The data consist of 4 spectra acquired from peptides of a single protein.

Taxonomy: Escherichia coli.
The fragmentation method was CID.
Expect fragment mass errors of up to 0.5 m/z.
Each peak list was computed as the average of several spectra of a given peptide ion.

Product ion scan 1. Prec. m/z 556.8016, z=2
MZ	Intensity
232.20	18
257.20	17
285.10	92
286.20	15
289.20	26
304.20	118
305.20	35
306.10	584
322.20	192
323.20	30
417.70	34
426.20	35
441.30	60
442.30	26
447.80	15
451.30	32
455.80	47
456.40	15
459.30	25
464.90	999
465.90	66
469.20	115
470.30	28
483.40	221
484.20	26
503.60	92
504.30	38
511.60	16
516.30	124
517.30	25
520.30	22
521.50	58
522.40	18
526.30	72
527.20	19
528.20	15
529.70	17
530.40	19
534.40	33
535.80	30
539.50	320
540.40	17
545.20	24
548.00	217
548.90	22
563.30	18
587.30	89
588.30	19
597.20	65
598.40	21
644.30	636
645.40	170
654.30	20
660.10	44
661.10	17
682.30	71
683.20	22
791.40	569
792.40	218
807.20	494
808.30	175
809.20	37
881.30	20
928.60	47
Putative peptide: ALHFGAGNIGR (prob. 0.99)
What each peak is: b3-H2O = 304.20 | b3 = 322.20 | b4-H2O = 451.30 | y4 = 459.30 | y9²⁺ = 464.90 | b4 = 469.20 | b4+i = 470.30 | y5 = 516.30 | y5+i = 517.30 | b5 = 526.30 | b5+i = 527.20 | parent-H2O²⁺ = 548.00 | y6 = 587.30 | y6+i = 588.30 | b6 = 597.20 | y7 = 644.30 | y7+i = 645.40 | b7 = 654.30 | y8 = 791.40 | y8+i = 792.40 | y9 = 928.60

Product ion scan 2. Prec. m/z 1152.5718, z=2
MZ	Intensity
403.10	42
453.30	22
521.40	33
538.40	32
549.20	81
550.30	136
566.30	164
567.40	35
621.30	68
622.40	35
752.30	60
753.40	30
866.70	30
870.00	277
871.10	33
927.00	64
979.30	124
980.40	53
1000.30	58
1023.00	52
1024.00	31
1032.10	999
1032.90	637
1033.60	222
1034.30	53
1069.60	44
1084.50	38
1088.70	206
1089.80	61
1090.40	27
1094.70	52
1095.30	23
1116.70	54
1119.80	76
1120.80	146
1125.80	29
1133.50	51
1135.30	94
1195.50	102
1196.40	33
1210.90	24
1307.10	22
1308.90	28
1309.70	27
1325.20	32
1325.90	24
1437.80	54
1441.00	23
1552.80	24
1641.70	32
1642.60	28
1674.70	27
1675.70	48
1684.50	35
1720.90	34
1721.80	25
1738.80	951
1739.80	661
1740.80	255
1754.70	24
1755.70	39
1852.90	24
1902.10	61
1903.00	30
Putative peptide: GALPNIPGM[Oxidation]ELTDNLMAFVER (prob. 0.99)
What each peak is: y3 = 403.10 | b5 = 453.30 | a6 = 538.40 | b6-NH3 = 549.20 | y4 = 550.30 | b6 = 566.30 | b6+i = 567.40 | y5 = 621.30 | y5+i = 622.40 | y6 = 752.30 | y6+i = 753.40 | y15²⁺ = 870.00 | y8 or b10-NH3 = 979.30 | y18-H2O²⁺ = 1023.00 | y18²⁺ = 1032.10 | y19²⁺ = 1088.70 | y10 = 1195.50 | y10+i = 1196.40 | y12 = 1437.80 | b15 = 1552.80 | y14 = 1641.70 | y14+i = 1642.60 | y15-H2O = 1720.90 | y15 = 1738.80 | y15+i = 1739.80 | b17 = 1754.70

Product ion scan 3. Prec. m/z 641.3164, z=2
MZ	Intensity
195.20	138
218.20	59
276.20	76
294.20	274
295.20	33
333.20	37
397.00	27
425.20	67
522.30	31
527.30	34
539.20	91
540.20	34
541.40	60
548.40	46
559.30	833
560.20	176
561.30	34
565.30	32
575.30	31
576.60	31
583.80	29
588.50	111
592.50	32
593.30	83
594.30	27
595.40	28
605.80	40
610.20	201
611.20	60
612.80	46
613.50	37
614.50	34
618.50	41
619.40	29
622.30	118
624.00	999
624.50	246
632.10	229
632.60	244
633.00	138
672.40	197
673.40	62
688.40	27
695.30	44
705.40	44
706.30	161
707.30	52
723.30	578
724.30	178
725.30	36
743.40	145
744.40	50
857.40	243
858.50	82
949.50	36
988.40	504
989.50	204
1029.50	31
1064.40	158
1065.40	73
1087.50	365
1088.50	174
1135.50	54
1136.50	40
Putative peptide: GHVMNALPEDAK (prob. 0.99)
What each peak is: b2 = 195.20 | y2 = 218.20 | b3-H2O = 276.20 | b3 = 294.20 | y3 = 333.20 | b4 = 425.20 | b5-NH3 = 522.30 | b5 = 539.20 | b5+i = 540.20 | y5 = 559.30 | y5+i = 560.20 | b6-NH3 = 593.30 | b6-NH3+i = 594.30 | b6 = 610.20 | b6+i = 611.20 | y11²⁺ = 612.80 | parent-H2O²⁺ = 632.60 | y6 = 672.40 | y6+i = 673.40 | a7 = 695.30 | b7-H2O = 705.40 | b7-NH3 = 706.30 | b7-NH3+i = 707.30 | b7 = 723.30 | b7+i = 724.30 | y7 = 743.40 | y7+i = 744.40 | y8 = 857.40 | y8+i = 858.50 | b9 = 949.50 | y9 = 988.40 | y9+i = 989.50 | b10 = 1064.40 | b10+i = 1065.40 | y10 = 1087.50 | y10+i = 1088.50 | b11 = 1135.50 | b11+i = 1136.50

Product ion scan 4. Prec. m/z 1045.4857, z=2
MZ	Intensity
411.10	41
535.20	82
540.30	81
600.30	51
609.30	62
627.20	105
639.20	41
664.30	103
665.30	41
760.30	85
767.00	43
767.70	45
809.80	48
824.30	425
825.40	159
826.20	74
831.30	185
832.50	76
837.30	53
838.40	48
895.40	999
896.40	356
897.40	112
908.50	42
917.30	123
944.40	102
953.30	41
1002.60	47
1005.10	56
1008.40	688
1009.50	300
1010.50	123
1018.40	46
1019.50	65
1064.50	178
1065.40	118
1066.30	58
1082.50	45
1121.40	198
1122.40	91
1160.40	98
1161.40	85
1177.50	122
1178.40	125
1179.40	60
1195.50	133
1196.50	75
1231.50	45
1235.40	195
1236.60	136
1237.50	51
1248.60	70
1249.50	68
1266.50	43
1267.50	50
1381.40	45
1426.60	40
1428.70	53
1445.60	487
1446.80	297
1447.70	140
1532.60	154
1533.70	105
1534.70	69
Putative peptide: EQGNESPLNIIAC[Carbamidomethyl]ENM[Oxidation]VR (prob. 0.99)
What each peak is: b4-H2O = 411.10 | y4 = 535.20 | b5-H2O = 540.30 | b6-H2O = 627.20 | y5 = 664.30 | y5+i = 665.30 | y13²⁺ = 767.00 | y6 = 824.30 | y6+i = 825.40 | y14²⁺ = 831.30 | b8-H2O = 837.30 | y7 = 895.40 | y7+i = 896.40 | y16²⁺ = 917.30 | y8 = 1008.40 | y8+i = 1009.50 | b10-H2O = 1064.50 | b10 = 1082.50 | y9 = 1121.40 | y9+i = 1122.40 | b11-H2O = 1177.50 | b11-NH3 = 1178.40 | b11-NH3+i = 1179.40 | b11 = 1195.50 | b11+i = 1196.50 | y10 = 1235.40 | y10+i = 1236.60 | b12-H2O = 1248.60 | b12 = 1266.50 | b13 = 1426.60 | y12-NH3 = 1428.70 | y12 = 1445.60 | y13 = 1532.60 | y13+i = 1533.70

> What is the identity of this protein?
Mannitol-1-phosphate 5-dehydrogenase (mtlD, P09424).

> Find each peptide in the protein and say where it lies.
ALHFGAGNIGR (3-13), EQGNESPLNIIACENMVR (108-125), GHVMNALPEDAK (132-143), GALPNIPGMELTDNLMAFVER (191-211).

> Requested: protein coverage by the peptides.
Coverage by residue: 62 of 382 (16%).